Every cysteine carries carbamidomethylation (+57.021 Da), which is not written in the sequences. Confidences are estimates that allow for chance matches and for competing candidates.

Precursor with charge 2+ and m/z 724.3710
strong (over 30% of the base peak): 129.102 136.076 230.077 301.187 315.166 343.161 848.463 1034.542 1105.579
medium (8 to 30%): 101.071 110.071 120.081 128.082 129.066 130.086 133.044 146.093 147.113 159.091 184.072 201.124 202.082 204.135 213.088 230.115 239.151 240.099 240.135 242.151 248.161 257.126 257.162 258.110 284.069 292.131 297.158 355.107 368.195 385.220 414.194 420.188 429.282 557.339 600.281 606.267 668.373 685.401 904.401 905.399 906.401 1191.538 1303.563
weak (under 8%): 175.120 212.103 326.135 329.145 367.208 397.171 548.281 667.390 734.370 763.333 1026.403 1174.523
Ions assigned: nothing assigned
Peptide: unknown
Measured neutral mass: 1446.727 Da

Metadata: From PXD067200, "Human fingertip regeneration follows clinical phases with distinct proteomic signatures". The sample is from Homo sapiens. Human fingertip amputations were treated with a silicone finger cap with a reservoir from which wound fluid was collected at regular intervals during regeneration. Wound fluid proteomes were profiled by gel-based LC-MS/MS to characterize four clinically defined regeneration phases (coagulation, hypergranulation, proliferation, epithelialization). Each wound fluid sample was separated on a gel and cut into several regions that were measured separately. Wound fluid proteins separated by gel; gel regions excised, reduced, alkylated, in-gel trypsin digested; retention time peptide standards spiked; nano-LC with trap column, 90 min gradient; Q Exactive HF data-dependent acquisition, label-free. Experimental condition: material: wound fluid; clinical group: fingertip amputation wound; treatment: silicone finger cap. Digestion protease: trypsin. Data acquired on Q Exactive HF.